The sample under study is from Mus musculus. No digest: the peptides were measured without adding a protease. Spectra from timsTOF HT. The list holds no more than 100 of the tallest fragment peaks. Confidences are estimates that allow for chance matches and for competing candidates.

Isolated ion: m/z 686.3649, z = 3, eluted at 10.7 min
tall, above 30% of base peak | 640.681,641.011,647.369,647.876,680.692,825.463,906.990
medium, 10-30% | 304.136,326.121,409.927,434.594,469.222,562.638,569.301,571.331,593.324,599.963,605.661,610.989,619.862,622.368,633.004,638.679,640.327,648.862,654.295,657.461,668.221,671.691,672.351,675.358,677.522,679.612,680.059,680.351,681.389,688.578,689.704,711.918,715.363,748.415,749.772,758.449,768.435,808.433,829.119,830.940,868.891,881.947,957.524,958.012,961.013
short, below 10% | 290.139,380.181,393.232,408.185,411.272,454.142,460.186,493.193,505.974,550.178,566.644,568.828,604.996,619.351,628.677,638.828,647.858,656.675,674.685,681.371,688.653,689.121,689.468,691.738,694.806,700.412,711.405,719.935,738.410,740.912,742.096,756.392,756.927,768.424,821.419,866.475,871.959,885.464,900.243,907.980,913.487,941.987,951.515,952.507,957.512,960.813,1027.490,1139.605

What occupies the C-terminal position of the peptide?
H, histidine.

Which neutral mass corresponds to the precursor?
2056.073 Da, which is the difference m/z − 1.00728 multiplied by 3.

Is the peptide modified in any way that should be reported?
Yes. The peptide carries the following: acetylation on the N-terminus.

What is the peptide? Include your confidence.
* (ac)-TTYNNKGPKPERGRFLH, 0.99

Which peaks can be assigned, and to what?
- 380.18: a3
- 393.23: y6^2
- 408.19: b3
- 411.27: internal-KGPK
- 605.00: y15^3
- 638.68: y16^3
- 647.37: y11^2
- 647.88: y11^2 M+1
- 680.35: p-18^3
- 680.69: p-17^3
- 711.41: y12^2
- 768.42: y6-17
- 768.44: y13^2
- 821.42: b14^2
- 825.46: y14^2
- 906.99: y15^2
- 951.52: b16^2
- 957.51: y16^2